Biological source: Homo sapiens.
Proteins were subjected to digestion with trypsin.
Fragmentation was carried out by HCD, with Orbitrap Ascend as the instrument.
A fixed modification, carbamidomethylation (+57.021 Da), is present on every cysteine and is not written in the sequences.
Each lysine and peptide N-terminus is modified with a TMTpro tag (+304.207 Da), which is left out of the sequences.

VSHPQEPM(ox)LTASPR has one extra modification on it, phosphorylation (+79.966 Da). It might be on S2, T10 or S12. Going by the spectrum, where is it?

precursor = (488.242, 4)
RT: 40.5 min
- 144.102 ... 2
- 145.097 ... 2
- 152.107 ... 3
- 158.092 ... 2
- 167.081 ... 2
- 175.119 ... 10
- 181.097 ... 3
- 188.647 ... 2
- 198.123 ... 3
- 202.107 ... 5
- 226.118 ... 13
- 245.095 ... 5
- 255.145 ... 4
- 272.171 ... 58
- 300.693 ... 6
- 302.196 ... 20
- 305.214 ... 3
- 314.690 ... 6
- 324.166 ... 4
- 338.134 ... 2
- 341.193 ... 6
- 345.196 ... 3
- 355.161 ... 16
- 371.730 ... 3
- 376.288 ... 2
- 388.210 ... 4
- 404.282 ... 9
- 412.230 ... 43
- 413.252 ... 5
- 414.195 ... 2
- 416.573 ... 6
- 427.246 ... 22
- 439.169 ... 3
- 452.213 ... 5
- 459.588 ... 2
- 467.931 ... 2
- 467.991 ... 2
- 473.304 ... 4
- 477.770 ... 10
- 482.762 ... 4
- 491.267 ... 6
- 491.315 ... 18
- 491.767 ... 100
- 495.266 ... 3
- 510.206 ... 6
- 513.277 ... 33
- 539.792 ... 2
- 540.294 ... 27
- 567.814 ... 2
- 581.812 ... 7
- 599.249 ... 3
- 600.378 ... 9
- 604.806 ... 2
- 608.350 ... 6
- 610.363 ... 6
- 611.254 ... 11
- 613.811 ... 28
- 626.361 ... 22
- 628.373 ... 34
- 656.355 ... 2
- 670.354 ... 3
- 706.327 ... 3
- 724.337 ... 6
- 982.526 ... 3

The evidence from y(3) at 439.169 and y(4) at 510.206 fits S12 and not T10. Agreement with b(6)++ at 491.767, b(8)++ at 613.811 and b(3) at 628.373 is found for S12 but not for S2. The modification is assigned to S12: VSHPQEPM(ox)LTAS(ph)PR.

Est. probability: 0.99
Peak assignments: 158.092 -> y(1)-NH3; 175.119 -> y(1); 198.123 -> internal PQ-CO; 226.118 -> internal PQ; 245.095 -> internal PM(ox); 255.145 -> y(2)-NH3; 272.171 -> y(2); 305.214 -> intact tag; 314.690 -> b(3)++; 341.193 -> y(3)-H3PO4; 355.161 -> internal PQE; 376.288 -> a(1); 404.282 -> b(1); 412.230 -> y(4)-H3PO4; 427.246 -> b(5)++; 439.169 -> y(3); 452.213 -> internal PQEP; 473.304 -> b(2)-H2O; 482.762 -> b(6)-H2O++; 491.315 -> b(2); 491.767 -> b(6)++; 510.206 -> y(4); 513.277 -> y(5)-H3PO4; 540.294 -> b(7)++; 599.249 -> internal PQEPM(ox); 600.378 -> a(3); 604.806 -> b(8)-H2O++; 610.363 -> b(3)-H2O; 611.254 -> y(5); 613.811 -> b(8)++; 626.361 -> y(6)-H3PO4; 628.373 -> b(3); 670.354 -> b(9)++; 706.327 -> y(6)-H2O; 724.337 -> y(6); 982.526 -> b(6)